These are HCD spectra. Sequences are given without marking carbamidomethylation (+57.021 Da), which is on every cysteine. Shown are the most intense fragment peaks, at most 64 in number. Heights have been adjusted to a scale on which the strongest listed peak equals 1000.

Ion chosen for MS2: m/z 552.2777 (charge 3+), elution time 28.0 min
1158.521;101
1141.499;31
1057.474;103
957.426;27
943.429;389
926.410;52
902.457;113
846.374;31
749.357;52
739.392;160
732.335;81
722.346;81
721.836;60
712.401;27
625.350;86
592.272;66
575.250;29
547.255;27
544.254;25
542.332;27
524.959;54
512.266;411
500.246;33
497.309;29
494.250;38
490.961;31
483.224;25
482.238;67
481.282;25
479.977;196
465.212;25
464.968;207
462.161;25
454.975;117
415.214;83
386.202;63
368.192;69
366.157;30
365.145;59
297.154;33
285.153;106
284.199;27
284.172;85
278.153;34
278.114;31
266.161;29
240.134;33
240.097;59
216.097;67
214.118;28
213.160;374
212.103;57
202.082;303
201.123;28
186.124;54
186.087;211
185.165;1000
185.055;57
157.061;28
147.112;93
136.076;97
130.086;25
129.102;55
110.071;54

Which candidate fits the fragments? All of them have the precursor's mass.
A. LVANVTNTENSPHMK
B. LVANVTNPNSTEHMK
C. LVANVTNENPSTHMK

B, i.e. LVANVTNPNSTEHMK. A count of matched b and y ions gives 12 for A, 14 for B and 11 for C.

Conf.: very strong, 99%
Peak labels:
ion	m/z
y(1)+	147.11
y(2)+	278.15
y(3)+	415.21
y(4)+	544.25
y(6)+	732.34
y(7)+	846.37
y(8)+	943.43
y(9)+	1057.47
y(10)+	1158.52
y(13)++	721.84
b(2)+	213.16
b(3)+	284.20
b(5)+	497.31
b(7)+	712.40
y(1)-H2O+	129.10
y(1)-NH3+	130.09
y(8)-NH3+	926.41
y(10)-NH3+	1141.50
a(2)+	185.17
internal AN	186.09
internal NV-CO	186.12
internal VT	201.12
internal NS	202.08
internal NP	212.10
internal NV	214.12
internal TN	216.10
internal ANVT	386.20
imm(H)	110.07